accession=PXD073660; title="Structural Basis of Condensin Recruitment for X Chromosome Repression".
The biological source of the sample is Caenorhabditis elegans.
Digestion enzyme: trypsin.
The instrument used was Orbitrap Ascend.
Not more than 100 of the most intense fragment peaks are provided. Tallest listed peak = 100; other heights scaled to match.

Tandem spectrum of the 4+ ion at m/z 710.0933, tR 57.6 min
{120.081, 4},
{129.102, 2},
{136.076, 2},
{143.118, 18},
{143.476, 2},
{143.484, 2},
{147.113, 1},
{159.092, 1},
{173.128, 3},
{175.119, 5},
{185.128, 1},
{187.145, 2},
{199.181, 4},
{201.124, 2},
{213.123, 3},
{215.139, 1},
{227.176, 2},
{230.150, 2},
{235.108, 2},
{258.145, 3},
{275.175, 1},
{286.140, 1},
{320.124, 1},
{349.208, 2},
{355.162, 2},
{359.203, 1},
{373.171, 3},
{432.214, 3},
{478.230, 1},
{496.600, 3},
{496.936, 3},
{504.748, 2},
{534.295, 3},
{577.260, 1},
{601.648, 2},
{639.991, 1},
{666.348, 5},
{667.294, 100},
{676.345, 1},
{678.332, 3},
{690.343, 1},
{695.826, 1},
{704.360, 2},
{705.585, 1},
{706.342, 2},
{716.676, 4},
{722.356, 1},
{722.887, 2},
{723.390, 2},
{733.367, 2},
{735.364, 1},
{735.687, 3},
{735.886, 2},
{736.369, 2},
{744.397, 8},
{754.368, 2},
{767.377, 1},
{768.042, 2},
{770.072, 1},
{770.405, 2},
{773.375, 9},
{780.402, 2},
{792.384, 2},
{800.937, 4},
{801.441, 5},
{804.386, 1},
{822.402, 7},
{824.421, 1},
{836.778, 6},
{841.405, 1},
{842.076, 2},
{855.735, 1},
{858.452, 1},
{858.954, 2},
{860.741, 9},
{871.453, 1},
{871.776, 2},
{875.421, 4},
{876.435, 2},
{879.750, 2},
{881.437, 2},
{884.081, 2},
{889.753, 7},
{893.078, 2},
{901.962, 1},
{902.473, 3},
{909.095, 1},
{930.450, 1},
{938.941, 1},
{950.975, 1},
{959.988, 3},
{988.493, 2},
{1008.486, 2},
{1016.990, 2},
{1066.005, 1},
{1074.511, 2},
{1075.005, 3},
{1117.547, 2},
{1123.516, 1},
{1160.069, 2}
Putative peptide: (cam)-LSDFGLDDDSDLPEFNRFPPATRR, 0.65 / LSD(cam)FGLDDDSDLPEFNRFPPATRR, 0.20
Same sequence; the site is what is uncertain.
Protein: Chromosome condensation protein dpy-27 (dpy-27, P48996); Taxon: Caenorhabditis elegans; Precursor neutral mass: 2836.344 Da
Fragment matches, assuming the first: y1 +R at 175.12; y6(2+) at 349.21; y12(2+) at 744.40; y12(3+) at 496.60; y13(2+) +L at 800.94; y13(3+) at 534.30; y14(2+) +D at 858.45; y15(2+) +S at 901.96; y15(3+) at 601.65; y16(3+) +D at 639.99; y17(2+) +D at 1016.99; y17(3+) at 678.33; y18(2+) +D at 1074.51; y18(3+) at 716.68; y19(3+) +L at 754.37; y20(3+) +G at 773.38; y21(3+) +F at 822.40; y22(3+) +D at 860.74; y23(3+) +S at 889.75; b2 +(cam)-LS at 258.15; b3 +D at 373.17; b5 +FG at 577.26; b6 +L at 690.34; y12-NH3(2+) at 735.89; y16-NH3(2+) at 950.98; y17-NH3(2+) at 1008.49; y18-NH3(2+) at 1066.01; b3-H2O at 355.16; a1 at 143.12; a2 at 230.15; precursor-H2O(4+) at 705.59; GLD internal at 286.14; DFG internal at 320.12; Imm-F at 120.08; y12(3+) isotope at 496.94; y13(2+) isotope at 801.44; y14(2+) isotope at 858.95; y18(2+) isotope at 1075.01